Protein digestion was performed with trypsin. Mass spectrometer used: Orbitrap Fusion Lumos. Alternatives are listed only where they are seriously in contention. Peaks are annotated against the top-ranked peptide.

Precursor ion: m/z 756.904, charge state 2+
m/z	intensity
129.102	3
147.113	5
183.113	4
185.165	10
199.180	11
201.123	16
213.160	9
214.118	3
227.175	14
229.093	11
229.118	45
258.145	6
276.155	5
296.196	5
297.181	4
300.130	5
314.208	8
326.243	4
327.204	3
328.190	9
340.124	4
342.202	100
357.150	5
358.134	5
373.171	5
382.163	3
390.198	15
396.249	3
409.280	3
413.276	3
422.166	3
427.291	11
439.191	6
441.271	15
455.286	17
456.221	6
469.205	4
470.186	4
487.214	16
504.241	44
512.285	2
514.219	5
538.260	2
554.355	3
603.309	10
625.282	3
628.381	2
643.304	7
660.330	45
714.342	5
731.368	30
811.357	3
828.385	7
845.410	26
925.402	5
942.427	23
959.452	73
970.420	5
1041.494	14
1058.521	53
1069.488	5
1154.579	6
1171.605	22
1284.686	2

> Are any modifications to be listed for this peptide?
The answer is no.

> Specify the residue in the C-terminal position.
Lysine, written K.

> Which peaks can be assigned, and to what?
y1 at 147.113 | y2 at 276.155 | y3 at 390.198 | y4 at 504.241 | y5 at 603.309 | y6 at 660.330 | y7 at 731.368 | y8 at 845.410 | y9 at 959.452 | y10 at 1058.521 | y11 at 1171.605 | y12 at 1284.686 | b2 at 229.118 | b3 at 342.202 | b4 at 455.286 | b5 at 554.355 | y1-H2O at 129.102 | y2-H2O at 258.145 | y3-NH3 at 373.171 | y4-NH3 at 487.214 | y6-NH3 at 643.304 | y7-NH3 at 714.342 | y8-NH3 at 828.385 | y9-NH3 at 942.427 | y10-NH3 at 1041.494 | y11-NH3 at 1154.579 | a2 at 201.123 | a3 at 314.208 | a4 at 427.291 | int LV-CO at 185.165 | int IL-CO at 199.180 | int LV at 213.160 | int VN at 214.118 | int IL at 227.175 | int NN at 229.093 | int NNA at 300.130 | int ILV at 326.243 | int LVN at 327.204 | int NNE-H2O at 340.124 | int NNAG at 357.150 | int NNE at 358.134 | int DILV at 441.271

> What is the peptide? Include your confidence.
LDILVNNAGVNNEK
ID confidence: 99%

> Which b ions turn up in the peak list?
b2, b3, b4 and b5.

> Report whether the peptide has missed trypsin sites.
Count: 0.

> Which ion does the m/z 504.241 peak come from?
The ion observed at m/z 504.241 is y4. It represents the last 4 residues (NNEK), charge 1+.

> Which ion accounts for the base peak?
m/z 342.202, ion b3, the first 3 residues (LDI), charge 1+.